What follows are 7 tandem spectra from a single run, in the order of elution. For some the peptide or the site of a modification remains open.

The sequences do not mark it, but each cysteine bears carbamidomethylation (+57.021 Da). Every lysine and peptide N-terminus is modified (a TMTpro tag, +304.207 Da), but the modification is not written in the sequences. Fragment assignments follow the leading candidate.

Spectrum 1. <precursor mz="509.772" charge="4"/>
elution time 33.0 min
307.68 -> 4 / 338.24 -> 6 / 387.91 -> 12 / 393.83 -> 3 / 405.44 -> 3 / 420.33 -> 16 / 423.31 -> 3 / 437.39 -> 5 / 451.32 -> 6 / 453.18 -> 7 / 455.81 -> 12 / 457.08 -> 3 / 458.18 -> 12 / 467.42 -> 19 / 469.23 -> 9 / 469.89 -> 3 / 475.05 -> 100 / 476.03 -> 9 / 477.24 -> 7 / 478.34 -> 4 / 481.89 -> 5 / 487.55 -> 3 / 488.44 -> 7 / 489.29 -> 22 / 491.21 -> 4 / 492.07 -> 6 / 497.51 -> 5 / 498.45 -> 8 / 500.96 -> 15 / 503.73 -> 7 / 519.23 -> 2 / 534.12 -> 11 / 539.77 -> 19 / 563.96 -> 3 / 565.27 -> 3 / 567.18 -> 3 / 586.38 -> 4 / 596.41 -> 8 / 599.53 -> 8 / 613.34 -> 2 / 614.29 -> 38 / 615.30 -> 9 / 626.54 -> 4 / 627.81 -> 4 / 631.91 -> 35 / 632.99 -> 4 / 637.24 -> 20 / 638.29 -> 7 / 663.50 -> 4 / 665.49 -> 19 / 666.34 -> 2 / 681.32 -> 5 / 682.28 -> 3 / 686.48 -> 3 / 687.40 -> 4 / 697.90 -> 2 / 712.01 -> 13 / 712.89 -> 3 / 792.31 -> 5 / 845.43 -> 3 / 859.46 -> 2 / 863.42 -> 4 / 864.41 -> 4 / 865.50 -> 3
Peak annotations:
mz,ion
338.24,y2
637.24,y5
387.91,y6^2
845.43,y7
599.53,y11^2
712.01,y13^2
475.05,y13^3
539.77,y15^3
614.29,b3
455.81,b6^2
631.91,b10^2
467.42,b11^3
498.45,y9-H2O^2
420.33,b1 or b5^2
615.30,b3 13C
638.29,y5 13C
Candidate peptides:
1) N[+0.9840]GHPQALPAAHEAVYR: 0.90
Calculated mass: 2035.0560 Da; Explained intensity: 55%; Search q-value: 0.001; Protein: LisH domain-containing protein ARMC9 (ARMC9, Q7Z3E5); Order not shown by the fragments: G2-H3, P4-Q5, L7-A9, E12-V14, Y15-R16

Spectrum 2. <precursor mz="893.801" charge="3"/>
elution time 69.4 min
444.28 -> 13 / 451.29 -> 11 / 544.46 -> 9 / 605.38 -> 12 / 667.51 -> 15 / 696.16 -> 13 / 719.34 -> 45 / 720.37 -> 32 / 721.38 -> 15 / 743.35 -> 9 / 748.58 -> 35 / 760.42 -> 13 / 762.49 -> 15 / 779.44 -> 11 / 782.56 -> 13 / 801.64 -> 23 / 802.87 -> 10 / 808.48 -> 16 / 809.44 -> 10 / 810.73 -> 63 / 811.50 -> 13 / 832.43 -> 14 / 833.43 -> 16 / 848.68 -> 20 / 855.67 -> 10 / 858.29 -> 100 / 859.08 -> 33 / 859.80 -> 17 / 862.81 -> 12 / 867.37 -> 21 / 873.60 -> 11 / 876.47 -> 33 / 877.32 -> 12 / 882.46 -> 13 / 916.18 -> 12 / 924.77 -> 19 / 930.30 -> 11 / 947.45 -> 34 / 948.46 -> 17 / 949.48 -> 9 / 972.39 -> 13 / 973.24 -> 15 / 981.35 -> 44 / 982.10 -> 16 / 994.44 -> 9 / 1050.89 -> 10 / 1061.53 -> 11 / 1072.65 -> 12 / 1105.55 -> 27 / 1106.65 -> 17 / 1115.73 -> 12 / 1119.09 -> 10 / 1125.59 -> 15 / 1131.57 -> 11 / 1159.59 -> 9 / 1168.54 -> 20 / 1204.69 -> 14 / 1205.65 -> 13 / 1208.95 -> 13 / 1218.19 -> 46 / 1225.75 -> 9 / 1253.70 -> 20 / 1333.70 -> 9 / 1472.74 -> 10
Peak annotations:
mz,ion
444.28,y4
719.34,y6
832.43,y7
947.45,y8
1131.57,y21^2
808.48,b5
1105.55,b8
1204.69,b9
1333.70,b10
696.16,b11^2
810.73,b13^2
924.77,b15^2
981.35,b16^2
1168.54,b19^2
801.64,b13-H2O^2
858.29,b14-H2O^2
809.44,b5 13C
948.46,y8 13C
1106.65,b8 13C
1205.65,b9 13C
Candidate peptides:
1) IESSSPTVVEGQTLDLN[+0.9840]CVVAR: 0.80

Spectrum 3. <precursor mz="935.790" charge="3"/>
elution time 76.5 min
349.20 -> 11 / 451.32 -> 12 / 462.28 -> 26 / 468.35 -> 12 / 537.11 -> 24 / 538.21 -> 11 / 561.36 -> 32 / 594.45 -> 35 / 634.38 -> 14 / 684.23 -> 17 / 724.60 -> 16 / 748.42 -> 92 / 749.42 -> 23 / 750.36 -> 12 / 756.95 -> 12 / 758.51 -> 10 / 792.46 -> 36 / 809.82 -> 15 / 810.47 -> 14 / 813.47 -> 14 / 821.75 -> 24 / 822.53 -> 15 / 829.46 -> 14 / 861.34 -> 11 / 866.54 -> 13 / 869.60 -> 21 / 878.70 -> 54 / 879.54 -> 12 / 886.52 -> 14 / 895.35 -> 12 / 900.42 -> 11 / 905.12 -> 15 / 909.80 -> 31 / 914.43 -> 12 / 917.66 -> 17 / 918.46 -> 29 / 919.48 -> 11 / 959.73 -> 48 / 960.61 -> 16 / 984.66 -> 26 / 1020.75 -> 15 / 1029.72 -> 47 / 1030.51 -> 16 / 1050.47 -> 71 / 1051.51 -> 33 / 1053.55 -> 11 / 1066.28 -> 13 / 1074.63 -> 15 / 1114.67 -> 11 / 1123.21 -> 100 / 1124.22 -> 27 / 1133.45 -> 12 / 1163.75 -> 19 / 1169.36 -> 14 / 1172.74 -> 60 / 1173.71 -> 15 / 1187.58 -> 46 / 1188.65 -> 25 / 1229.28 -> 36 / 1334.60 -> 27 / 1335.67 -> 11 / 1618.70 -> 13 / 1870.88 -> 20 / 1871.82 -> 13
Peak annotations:
mz,ion
349.20,y3
462.28,y4
561.36,y5
468.35,y8^2
1050.47,y9
1618.70,y15
809.82,y15^2
866.54,y16^2
1029.72,y19^2
634.38,b3
748.42,b4
1074.63,b7
1187.58,b8
594.45,b8^2
821.75,b13^2
878.70,b14^2
1870.88,b15
984.66,b16^2
1123.21,b18^2
1172.74,b19^2
1229.28,b20^2
918.46,y8-NH3
914.43,y17-H2O^2
869.60,b14-H2O^2
1163.75,y10 or b19-H2O^2
749.42,b4 13C
919.48,y8-NH3 13C
1051.51,y9 13C
1188.65,b8 13C
1871.82,b15 13C
Candidate peptides:
1) TDLNPDNLQ[-17.0265]GGDDLDPNYVLSSR: 0.70

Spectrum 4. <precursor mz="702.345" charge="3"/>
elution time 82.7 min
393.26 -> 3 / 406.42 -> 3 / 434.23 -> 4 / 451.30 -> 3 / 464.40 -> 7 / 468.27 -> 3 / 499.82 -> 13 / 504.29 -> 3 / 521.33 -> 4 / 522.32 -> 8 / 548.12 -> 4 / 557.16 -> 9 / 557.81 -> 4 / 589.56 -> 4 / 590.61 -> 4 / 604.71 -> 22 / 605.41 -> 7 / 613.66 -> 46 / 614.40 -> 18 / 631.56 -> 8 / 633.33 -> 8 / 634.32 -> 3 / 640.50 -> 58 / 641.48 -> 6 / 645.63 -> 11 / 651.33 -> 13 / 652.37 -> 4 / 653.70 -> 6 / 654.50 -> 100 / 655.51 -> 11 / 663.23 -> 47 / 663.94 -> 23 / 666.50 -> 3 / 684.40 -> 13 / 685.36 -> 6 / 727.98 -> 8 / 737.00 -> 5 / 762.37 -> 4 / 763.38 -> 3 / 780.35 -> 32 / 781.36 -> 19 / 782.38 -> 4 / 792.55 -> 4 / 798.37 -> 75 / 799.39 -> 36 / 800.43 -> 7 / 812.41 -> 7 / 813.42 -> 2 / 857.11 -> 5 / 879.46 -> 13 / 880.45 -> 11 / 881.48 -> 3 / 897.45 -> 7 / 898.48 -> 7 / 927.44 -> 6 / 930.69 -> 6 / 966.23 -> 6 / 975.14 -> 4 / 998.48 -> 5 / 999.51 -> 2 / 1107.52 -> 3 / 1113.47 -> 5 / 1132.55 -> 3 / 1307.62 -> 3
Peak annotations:
mz,ion
393.26,y3
522.32,y4
651.33,y5
798.37,y6
897.45,y7
1107.52,y9
434.23,b1
521.33,b2
684.40,b3
812.41,b4
927.44,b5
998.48,b6
499.82,b6^2
604.71,b8^2
1307.62,b9
654.50,b9^2
727.98,b10^2
857.11,b12^2
633.33,y5-H2O
780.35,y6-H2O
879.46,y7-H2O
645.63,b9-H2O^2
652.37,y5 13C
685.36,b3 13C
799.39,y6 13C
813.42,b4 13C
999.51,b6 13C
Candidate peptides:
1) ESYQDAN[-17.0265]LVFEEFAR: 0.75

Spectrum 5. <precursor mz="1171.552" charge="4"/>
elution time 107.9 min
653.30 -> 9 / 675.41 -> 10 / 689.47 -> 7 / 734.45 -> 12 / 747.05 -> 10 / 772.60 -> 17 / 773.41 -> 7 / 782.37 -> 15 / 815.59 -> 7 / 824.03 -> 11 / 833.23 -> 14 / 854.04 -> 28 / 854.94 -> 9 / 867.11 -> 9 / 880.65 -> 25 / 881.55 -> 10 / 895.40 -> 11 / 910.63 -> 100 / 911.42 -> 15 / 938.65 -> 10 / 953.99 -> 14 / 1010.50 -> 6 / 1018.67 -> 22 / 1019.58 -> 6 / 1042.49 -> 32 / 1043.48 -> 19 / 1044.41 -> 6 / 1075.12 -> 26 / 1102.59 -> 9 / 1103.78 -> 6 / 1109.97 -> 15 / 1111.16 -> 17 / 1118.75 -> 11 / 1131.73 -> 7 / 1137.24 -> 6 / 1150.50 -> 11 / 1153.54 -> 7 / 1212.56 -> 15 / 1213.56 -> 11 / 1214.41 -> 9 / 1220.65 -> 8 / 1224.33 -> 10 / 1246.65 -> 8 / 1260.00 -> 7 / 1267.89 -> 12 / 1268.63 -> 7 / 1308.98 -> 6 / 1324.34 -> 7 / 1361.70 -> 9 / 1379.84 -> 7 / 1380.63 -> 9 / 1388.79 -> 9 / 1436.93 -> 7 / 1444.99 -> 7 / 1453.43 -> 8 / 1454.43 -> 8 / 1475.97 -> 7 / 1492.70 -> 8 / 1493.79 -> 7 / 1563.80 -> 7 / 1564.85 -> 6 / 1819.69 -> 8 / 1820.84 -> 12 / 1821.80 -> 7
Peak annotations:
mz,ion
653.30,y5
782.37,y6
895.40,y7
1042.49,y8
1212.56,y10
867.11,y14^2
1224.33,y20^2
1267.89,y21^2
1324.34,y22^2
1388.79,y23^2
1453.43,y24^2
675.41,b3
1131.73,b7
1246.65,b8
1492.70,b10
747.05,b10^2
1563.80,b11
953.99,b14^2
1075.12,b16^2
1118.75,b17^2
1475.97,b23^2
1820.84,b29^2
1379.84,y23-H2O^2
1018.67,b6 or b15^2
1043.48,y8 13C
1213.56,y10 13C
1493.79,b10 13C
1564.85,b11 13C
Candidate peptides:
1) QLETNQLDMDATLEELSVQQETEDQNYGIFLEMM[+15.9949]EAR at M+1: 0.50
2) QLETNQLDMDATLEELSVQQETEDQNYGIFLEM[+15.9949]MEAR at M+1: 0.35
Protein: Rab-like protein 6 (RABL6, Q3YEC7)

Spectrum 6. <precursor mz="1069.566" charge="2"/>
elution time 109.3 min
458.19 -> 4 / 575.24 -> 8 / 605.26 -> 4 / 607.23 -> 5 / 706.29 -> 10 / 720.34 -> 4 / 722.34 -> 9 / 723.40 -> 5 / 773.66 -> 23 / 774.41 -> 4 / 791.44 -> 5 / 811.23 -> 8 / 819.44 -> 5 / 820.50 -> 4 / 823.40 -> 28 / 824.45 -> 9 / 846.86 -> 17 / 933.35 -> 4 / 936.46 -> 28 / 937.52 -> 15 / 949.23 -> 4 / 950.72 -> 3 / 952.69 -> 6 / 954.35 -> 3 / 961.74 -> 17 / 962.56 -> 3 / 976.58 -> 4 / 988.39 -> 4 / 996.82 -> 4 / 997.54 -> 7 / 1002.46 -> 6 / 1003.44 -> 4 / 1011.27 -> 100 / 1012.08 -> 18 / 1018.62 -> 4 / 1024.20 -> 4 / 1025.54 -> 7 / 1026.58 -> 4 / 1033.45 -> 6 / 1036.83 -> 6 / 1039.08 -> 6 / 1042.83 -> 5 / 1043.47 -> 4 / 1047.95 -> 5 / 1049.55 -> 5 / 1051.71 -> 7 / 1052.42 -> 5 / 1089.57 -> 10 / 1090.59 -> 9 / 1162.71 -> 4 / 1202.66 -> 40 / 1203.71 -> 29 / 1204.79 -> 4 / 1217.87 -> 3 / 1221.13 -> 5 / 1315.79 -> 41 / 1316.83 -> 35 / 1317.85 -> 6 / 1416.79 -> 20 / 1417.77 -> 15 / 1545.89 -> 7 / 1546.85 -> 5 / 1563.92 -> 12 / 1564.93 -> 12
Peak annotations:
mz,ion
575.24,y6
722.34,y7
823.40,y8
936.46,y9
1049.55,y10
1162.71,y11
976.58,b6
1089.57,b7
1202.66,b8
1315.79,b9
1416.79,b10
1563.92,b11
1545.89,b11-H2O
819.44,a5
723.40,y7 13C
824.45,y8 13C
937.52,y9 13C
1203.71,b8 13C
1316.83,b9 13C
1417.77,b10 13C
1564.93,b11 13C
Candidate peptides:
1) ELANDELILTFGADDVV: 0.90
Calculated mass: 2137.1115 Da; Explained intensity: 48%; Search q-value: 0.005; Protein: Cellular retinoic acid-binding protein 1 (CRABP1, P29762); Order not shown by the fragments: E1-E6, G12-V17

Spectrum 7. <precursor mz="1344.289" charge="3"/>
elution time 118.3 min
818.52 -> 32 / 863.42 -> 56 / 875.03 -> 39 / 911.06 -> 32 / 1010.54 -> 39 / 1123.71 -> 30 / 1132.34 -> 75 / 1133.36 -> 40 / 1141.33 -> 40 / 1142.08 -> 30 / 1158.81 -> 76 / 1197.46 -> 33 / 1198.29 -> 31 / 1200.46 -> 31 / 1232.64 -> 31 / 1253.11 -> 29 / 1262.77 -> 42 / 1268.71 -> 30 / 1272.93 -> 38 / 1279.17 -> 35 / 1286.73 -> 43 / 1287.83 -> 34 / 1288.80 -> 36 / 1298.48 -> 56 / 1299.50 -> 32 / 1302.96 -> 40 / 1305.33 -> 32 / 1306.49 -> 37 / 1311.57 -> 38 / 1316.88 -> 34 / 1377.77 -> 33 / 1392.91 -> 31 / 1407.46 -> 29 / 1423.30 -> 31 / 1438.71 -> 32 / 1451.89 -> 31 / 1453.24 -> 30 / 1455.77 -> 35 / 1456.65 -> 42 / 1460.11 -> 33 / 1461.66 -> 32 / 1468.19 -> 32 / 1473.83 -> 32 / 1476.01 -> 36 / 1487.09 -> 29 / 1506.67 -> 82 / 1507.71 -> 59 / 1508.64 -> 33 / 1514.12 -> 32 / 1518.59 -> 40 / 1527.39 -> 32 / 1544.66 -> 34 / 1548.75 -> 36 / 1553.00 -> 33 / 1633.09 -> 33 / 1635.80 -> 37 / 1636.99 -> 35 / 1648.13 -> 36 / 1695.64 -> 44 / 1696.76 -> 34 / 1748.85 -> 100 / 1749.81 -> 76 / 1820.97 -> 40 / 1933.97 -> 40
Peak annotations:
mz,ion
863.42,y7
1010.54,y8
1286.73,y10
1548.75,y12
1695.64,y13
1141.33,y19^2
1197.46,y20^2
1311.57,y22^2
1407.46,b10
1506.67,b11
1635.80,b12
1132.34,b18^2
1268.71,y10-H2O
1253.11,y21-H2O^2
1287.83,y10 13C
1507.71,b11 13C
1636.99,b12 13C
1696.76,y13 13C
Candidate peptides:
1) QLTQDDDTDAVEIAIDNTAFM[+15.9949]DEFFSEIEETR at M+2: 0.90
Calculated mass: 4027.8329 Da; Explained intensity: 31%; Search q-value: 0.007; Protein: Syntaxin-3 (STX3, Q13277); Order not shown by the fragments: Q1-A10, A14-T18, M21-D22, E23-F24, S26-R32

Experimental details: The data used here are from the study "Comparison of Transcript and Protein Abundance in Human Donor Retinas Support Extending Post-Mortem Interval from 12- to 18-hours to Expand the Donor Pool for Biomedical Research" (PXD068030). Sample species: Homo sapiens. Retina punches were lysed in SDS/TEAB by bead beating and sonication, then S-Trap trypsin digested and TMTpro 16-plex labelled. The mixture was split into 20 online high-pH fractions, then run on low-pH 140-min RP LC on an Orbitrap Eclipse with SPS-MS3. Sample details: material: retina (macular punch inferior to fovea); mixed in multiplex: post-mortem interval 12 h and 18 h, 7 donors; fraction: high pH fraction 20% acetonitrile. The proteins were cleaved with trypsin. Instrument: Orbitrap Eclipse (fragmentation by CID). Fragment m/z values are accurate only to about 0.5.